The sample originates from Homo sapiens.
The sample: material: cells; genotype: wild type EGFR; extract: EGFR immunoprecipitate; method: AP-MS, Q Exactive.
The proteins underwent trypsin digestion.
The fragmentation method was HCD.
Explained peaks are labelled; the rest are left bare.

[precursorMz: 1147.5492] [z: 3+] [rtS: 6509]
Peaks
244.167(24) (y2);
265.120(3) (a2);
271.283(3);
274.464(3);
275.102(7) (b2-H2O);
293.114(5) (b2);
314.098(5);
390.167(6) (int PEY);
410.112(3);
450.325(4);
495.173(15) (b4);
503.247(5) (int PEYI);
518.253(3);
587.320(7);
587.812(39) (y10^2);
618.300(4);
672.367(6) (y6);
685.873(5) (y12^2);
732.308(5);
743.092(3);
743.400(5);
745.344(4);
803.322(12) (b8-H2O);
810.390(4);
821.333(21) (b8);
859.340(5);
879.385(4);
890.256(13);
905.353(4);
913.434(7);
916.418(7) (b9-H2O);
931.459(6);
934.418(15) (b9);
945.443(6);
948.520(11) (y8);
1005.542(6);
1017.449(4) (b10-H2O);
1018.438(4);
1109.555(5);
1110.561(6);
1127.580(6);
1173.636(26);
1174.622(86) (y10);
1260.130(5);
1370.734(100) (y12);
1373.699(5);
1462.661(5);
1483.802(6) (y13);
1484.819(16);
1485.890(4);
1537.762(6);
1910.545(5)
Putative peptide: (ac)-YSSDPTGALTEDSIDDTFLPVPEYINQSVPK
Est. probability: 0.90
Runners-up: none in contention
Modifications: acetylation on the N-terminus; Elemental formula: C153H230N34O56; Monoisotopic mass: 3439.6195 Da; Share of listed intensity explained: 66%; Bonds covered: 10 of 30; Protein match: Epidermal growth factor receptor (EGFR, P00533); Measured neutral mass: 3439.626 Da; Residues the ladder does not order: Y1-S2, S3-D4, P5-A8, T10-F18, P20-V21, P22-E23, Y24-I25, N26-V29, P30-K31